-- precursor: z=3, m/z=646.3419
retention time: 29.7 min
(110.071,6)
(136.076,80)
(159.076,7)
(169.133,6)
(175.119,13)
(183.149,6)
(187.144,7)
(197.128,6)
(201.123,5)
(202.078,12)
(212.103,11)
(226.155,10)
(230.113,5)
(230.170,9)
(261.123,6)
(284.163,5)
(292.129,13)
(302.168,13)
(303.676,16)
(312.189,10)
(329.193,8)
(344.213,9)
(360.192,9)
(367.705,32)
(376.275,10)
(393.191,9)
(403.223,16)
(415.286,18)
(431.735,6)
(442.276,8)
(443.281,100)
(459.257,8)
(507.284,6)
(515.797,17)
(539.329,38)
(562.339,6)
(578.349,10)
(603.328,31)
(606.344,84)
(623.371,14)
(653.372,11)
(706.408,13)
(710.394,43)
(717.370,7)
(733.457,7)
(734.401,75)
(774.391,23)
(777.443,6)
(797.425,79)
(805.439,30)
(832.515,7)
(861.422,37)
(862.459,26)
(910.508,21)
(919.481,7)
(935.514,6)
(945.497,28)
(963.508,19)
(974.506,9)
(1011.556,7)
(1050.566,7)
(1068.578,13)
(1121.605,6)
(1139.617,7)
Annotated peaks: 136.076: imm Y; 159.076: int GT; 175.119: y1; 201.123: int LS; 212.103: int NP; 230.113: int AGT; 230.170: whole tag; 292.129: int YQ; 302.168: y5^2; 329.193: y3-CH4SO; 344.213: b2; 393.191: y3; 415.286: a3; 442.276: y4-CH4SO; 443.281: b3; 539.329: y5-CH4SO; 578.349: a4; 603.328: y5; 606.344: b4; 653.372: y6-CH4SO; 706.408: a5; 710.394: y7-CH4SO; 717.370: y6; 734.401: b5; 774.391: y7; 777.443: a6; 797.425: y8-CH4SO; 805.439: b6; 861.422: y8; 862.459: b7; 910.508: y9-CH4SO; 935.514: a8; 945.497: b8-H2O; 963.508: b8; 974.506: y9; 1011.556: y10-CH4SO; 1068.578: y11-CH4SO; 1139.617: y12-CH4SO
Call: (+229.16)-GGVYQAGTLSGNPLAM(+15.99)R
Conf.: 99%
PTMs: a TMT 6/10/11-plex tag on the N-terminus and oxidation on M16
Elemental formula: C80[13C]4H138N23[15N]O26S
Calculated mass: 1936.0039 Da
Intensity explained: 79%
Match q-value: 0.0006
Observed mass: 1936.004 Da
Order taken from the database: G1-G2, P13-L14, A15-M16

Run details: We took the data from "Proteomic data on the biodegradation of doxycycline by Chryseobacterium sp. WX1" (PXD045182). Species sampled: Chryseobacterium sp. P567. Conditions of this sample: strain: WX1; material: cells; time: 24 h; medium: doxycycline degradation medium. Protein digestion was performed with trypsin. Spectra from Orbitrap Exploris 480, fragmentation method HCD.